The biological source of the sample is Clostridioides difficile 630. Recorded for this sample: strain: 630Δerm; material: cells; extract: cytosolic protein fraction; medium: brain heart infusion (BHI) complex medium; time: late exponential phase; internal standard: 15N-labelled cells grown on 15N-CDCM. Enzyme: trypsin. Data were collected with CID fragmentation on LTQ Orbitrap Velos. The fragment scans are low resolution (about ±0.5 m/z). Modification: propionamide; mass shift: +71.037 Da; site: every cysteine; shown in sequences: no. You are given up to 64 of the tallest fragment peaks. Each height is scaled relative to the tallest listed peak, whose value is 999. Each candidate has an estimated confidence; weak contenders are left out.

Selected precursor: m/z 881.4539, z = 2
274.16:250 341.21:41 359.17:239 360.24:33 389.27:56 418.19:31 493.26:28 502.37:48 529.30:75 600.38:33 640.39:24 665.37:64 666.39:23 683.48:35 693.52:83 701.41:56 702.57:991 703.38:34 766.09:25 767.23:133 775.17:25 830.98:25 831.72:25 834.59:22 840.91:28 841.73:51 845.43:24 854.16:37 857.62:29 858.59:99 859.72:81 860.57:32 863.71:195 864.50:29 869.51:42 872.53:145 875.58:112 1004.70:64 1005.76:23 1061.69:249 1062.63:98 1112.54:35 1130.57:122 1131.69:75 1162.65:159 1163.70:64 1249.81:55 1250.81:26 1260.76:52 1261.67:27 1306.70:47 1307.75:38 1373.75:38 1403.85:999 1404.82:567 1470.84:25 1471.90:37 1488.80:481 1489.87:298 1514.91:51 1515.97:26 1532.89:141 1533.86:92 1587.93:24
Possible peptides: {"TKEPGSTGEPLYLDVR": "almost certain"}
Modifications: none
Chemical formula: C77H124N20O27
Calculated monoisotopic mass: 1760.8945 Da
Error: -0.7 ppm
Explained intensity: 86%
Backbone bonds with an ion: 14 of 15
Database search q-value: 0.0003
Protein match: Pyruvate:ferredoxin oxidoreductase (pfo, Q183B6)
Fragment matches: 274.16: y2; 341.21: b3-H2O; 359.17: b3; 360.24: b3 M+1; 389.27: y3; 502.37: y4; 600.38: b6; 665.37: y5; 666.39: y5 M+1; 683.48: b7-H2O; 693.52: y13-H2O++; 701.41: b7; 702.57: y13++; 767.23: y14++; 830.98: y15++; 857.62: y7-H2O; 858.59: y7-NH3; 869.51: b9-H2O; 872.53: parent-H2O++; 875.58: y7; 1004.70: y8; 1005.76: y8 M+1; 1061.69: y9; 1062.63: y9 M+1; 1162.65: y10; 1163.70: y10 M+1; 1249.81: y11; 1250.81: y11 M+1; 1260.76: b12; 1261.67: b12 M+1; 1306.70: y12; 1307.75: y12 M+1; 1373.75: b13; 1403.85: y13; 1404.82: y13 M+1; 1470.84: b14-H2O; 1471.90: b14-NH3; 1488.80: b14; 1489.87: b14 M+1; 1514.91: y14-H2O; 1515.97: y14-H2O M+1; 1532.89: y14; 1533.86: y14 M+1; 1587.93: b15